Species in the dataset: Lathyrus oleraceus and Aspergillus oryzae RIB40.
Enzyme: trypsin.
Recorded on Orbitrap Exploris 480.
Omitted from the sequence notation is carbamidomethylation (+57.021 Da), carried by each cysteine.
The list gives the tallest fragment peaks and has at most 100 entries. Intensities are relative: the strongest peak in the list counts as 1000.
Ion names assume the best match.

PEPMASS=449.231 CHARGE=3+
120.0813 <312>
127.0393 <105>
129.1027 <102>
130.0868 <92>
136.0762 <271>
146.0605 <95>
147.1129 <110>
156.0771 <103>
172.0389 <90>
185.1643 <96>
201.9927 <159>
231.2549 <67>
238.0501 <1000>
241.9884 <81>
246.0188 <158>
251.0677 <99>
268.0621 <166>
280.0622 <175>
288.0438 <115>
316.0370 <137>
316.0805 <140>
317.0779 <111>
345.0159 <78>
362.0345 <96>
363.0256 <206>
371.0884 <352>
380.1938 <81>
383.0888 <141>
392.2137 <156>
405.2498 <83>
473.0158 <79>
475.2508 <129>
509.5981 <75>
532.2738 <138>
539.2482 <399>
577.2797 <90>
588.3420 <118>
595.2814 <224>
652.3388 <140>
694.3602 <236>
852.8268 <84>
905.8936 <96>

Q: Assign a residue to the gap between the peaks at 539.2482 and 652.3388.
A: Peak-to-peak difference 113.0906; matches leucine or isoleucine (L/I), residue mass 113.0841.

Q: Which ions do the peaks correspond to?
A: 147.1129 y1+, 392.2137 y4+, 539.2482 y5+, 652.3388 y6+, 380.1938 b3+, 595.2814 b5+, 694.3602 b6+, 129.1027 y1-H2O+, 130.0868 y1-NH3+, 475.2508 y5-CH4SO+, 577.2797 b5-H2O+

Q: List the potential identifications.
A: EHITNVIM(+15.99)SSAK (confidence 0.99)

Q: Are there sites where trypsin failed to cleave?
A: No site was missed.